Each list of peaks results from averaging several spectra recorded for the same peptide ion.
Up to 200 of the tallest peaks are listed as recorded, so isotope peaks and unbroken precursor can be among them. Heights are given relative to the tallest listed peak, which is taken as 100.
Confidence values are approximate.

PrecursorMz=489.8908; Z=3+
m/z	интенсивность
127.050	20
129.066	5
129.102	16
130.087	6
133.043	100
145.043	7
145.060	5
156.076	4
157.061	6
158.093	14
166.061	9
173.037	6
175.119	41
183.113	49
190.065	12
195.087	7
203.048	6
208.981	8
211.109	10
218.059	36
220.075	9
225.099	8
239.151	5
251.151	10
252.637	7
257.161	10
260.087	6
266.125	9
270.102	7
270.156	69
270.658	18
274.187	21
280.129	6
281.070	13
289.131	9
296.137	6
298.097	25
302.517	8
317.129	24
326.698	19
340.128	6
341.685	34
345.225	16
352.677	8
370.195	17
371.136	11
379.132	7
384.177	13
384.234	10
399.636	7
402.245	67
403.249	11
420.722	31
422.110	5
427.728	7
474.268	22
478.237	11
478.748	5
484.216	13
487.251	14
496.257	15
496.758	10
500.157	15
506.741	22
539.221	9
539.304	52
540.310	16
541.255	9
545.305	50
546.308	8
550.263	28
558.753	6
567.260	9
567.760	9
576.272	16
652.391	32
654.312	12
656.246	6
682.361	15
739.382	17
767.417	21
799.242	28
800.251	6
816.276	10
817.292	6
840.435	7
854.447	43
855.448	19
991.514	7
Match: C(cam)GVC(cam)HSDLHQVR (prob. 0.85); C(cam)GVC(cam)HSDIHQVR (prob. 0.15)
Mods: carbamidomethylation on C1 and carbamidomethylation on C4; Backbone bonds with an ion: 11 of 11; Order taken from the database: none
Fragment assignments under the best match: a1 (133.043), y4(2+) (270.156), y3 (402.245), y4 (539.304), y7 (854.447), y1 (175.119), b2 (218.059), y5 (652.391), internal-C(cam)H (298.097), b3 (317.129), y2 (274.187), y6 (767.417), y7 M+1 (855.448), y5(2+) (326.698), y4(2+) M+1 (270.658), y9(2+) (576.272), y4 M+1 (540.310), y8(2+) (496.257), internal-C(cam)HSD (500.157), y1-NH3 (158.093), y8-H2O(2+) (487.251), parent-NH3(3+) (484.216), y11(2+) (654.312), a2 (190.065), y3 M+1 (403.249), y8(2+) M+1 (496.758), y3-H2O (384.234), b7 (816.276), y2-NH3 (257.161), internal-LH (251.151), y9-NH3(2+) (567.760), a3 (289.131), internal-HQ (266.125), internal-HS (225.099), b7-H2O(2+) (399.636), y8 (991.514), y7(2+) (427.728), internal-C(cam)H-CO (270.102), b7 M+1 (817.292), internal-HSD (340.128)

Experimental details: Organism of origin: Escherichia coli. Peptide fragmentation: HCD.